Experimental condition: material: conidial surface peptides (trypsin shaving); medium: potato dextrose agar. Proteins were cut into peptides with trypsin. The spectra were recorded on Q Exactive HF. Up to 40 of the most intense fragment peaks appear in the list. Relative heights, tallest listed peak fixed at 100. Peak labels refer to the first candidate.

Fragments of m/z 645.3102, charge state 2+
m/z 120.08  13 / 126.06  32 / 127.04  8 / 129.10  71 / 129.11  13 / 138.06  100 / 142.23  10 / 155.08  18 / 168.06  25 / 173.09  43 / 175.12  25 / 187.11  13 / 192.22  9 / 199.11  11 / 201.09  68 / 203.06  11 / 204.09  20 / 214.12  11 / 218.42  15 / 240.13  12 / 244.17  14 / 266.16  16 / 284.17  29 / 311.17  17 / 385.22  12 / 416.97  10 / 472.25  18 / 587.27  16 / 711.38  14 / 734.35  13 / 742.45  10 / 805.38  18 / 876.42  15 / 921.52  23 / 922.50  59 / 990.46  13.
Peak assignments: 129.10 = y1-H2O; 201.09 = b2; 173.09 = a2; 284.17 = y2; 472.25 = y4; 805.38 = y7; 266.16 = y2-H2O; 587.27 = y5; 876.42 = y8; 734.35 = y6; 990.46 = y9; 120.08 = Imm-F; 385.22 = y3
Best match: AEVNAAFDSTHK [confident]
Chemical formula: C55H84N16O20 | Monoisotopic mass: 1288.6048 Da | Explained intensity: 42% | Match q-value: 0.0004 | Protein: Hydrophobic surface binding protein A-domain-containing protein (ALT_0314, A0AAN6BRX2) | Residues: 160-171 | Peptide ends: one end was not made by the enzyme